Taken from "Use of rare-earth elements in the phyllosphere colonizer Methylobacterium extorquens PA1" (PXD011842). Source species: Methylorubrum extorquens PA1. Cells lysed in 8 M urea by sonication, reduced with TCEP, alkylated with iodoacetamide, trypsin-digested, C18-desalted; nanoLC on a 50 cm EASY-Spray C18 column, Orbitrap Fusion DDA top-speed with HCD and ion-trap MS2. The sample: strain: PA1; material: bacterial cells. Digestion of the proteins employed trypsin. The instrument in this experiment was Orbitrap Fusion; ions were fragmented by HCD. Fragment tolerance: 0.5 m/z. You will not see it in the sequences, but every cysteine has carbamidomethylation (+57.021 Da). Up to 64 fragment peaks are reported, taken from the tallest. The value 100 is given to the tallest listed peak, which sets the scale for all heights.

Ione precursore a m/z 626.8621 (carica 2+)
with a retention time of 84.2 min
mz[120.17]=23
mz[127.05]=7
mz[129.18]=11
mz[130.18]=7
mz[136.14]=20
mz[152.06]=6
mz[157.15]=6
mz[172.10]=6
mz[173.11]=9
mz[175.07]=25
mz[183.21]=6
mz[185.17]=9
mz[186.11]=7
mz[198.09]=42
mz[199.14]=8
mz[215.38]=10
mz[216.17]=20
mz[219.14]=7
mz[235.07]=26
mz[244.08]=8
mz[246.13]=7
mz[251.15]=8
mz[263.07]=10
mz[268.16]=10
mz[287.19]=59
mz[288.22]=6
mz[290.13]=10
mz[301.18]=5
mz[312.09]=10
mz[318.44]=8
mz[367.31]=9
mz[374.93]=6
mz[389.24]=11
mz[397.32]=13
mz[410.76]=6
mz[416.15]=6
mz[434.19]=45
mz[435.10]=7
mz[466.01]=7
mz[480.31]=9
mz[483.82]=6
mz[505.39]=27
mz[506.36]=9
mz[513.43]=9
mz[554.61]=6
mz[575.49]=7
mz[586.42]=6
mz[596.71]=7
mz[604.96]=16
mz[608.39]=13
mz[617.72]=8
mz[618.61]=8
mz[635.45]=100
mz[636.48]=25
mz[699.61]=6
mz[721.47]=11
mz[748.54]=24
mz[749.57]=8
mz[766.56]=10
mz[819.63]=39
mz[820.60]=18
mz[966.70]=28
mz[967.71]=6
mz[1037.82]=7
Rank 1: [Carbamyl]-TAAFALPILHR
Confidence: 0.90
Could also be: none
Mods: carbamylation on the N-terminus
Formula: C58H93N17O14
Error: +0.7 ppm
Matched intensity: 60%
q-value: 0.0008
Observed mass: 1251.710 Da
Residues the ladder does not order: T1-A2, P7-L9
Assigned peaks:
120.17: immonium F
157.15: y1-H2O+
175.07: y1+
198.09: b2-H2O+
216.17: b2+
287.19: b3+
312.09: y2+
318.44: y5++
374.93: y6++
416.15: b4-H2O+
434.19: b4+
435.10: b4+ 13C
483.82: y8++
505.39: b5+
506.36: b5+ 13C
635.45: y5+
636.48: y5+ 13C
748.54: y6+
749.57: y6+ 13C
819.63: y7+
820.60: y7+ 13C
966.70: y8+
967.71: y8+ 13C
1037.82: y9+